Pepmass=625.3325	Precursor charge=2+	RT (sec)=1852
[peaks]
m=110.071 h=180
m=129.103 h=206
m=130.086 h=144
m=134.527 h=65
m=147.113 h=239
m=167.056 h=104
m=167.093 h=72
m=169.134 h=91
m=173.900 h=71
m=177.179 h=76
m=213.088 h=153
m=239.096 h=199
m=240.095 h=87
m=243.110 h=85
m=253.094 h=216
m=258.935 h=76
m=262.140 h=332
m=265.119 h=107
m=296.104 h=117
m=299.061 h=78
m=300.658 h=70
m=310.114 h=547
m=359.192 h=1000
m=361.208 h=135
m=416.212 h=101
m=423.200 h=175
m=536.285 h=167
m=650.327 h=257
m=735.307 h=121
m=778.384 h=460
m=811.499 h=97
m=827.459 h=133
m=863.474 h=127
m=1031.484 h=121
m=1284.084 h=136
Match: (cam)-DHLINQIPDK (confidence 0.55); else DH(cam)LINQIPDK (confidence 0.10); else D(cam)HLINQIPDK (confidence 0.05)
Precursor neutral mass: 1248.650 Da
Peak assignments for the leading candidate:
y3: 359.192
b2: 310.114
b6: 778.384
y2: 262.140
b5: 650.327
y1: 147.113
y1-H2O: 129.103
immonium H: 110.071
b3: 423.200
b4: 536.285
int(PD): 213.088
y1-NH3: 130.086
y7: 827.459
int(NQ): 243.110

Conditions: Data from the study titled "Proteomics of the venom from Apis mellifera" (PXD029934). The sample under study is from Apis mellifera. Experimental condition: material: crude venom. Digested with trypsin. Source instrument: Q Exactive HF-X.